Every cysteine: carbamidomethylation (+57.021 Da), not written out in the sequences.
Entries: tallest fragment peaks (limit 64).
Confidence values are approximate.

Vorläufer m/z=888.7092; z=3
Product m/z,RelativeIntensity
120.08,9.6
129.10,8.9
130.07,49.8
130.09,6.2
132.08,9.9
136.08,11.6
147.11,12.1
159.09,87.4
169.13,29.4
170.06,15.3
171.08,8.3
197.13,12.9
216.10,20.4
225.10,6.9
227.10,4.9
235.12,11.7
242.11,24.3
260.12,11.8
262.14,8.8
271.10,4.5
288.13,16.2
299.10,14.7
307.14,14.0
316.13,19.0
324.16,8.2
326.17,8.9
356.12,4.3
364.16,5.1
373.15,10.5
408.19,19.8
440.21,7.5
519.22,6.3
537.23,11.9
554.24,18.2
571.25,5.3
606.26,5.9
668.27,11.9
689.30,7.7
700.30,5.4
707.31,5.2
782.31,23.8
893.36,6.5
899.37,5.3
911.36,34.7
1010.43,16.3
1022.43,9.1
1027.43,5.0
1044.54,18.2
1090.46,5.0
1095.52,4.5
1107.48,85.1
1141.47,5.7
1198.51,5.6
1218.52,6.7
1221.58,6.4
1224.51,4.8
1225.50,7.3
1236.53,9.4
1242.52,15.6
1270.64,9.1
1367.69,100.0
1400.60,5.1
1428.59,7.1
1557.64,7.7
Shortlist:
#1 WEGYPHEQNTWEPVENMETCK | 99%
Monoisotopic mass: 2663.1057 Da | Precursor mass error: +0.0 ppm | Order not fixed by the main ion series: W1-E2, Y4-E7
Annotated peaks:
mz,ion
147.11,y1
307.14,y2
408.19,y3
537.23,y4
668.27,y5
782.31,y6
911.36,y7
1010.43,y8
1107.48,y9
554.24,y9(2+)
1236.53,y10
316.13,b2
373.15,b3
899.37,b7
1027.43,b8
1141.47,b9
1242.52,b10
1428.59,b11
1557.64,b12
129.10,y1-H2O
130.09,y1-NH3
519.22,y4-H2O
1090.46,y9-NH3
1218.52,y10-H2O
1224.51,b10-H2O
1225.50,b10-NH3
288.13,a2
1400.60,a11
169.13,internal PV-CO
197.13,internal PV
227.10,internal EP
235.12,internal PH
326.17,internal EPV
364.16,internal PHE
440.21,internal PVEN
571.25,internal PVENM
606.26,internal PHEQN
700.30,internal PVENME
707.31,internal PHEQNT
136.08,imm(Y)
159.09,imm(W)

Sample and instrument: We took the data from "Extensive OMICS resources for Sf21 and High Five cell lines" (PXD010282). Organisms in this study: Spodoptera frugiperda and Trichoplusia ni. Sample details: strain: Sf21; material: cells; extract: tryptic peptides, high pH reversed-phase prefractionated; method: MaxQuant Andromeda peak list, HCD FTMS. The enzyme used for digestion was trypsin. Processing: isotope clusters collapsed and converted to charge 1; other peaks left as measured.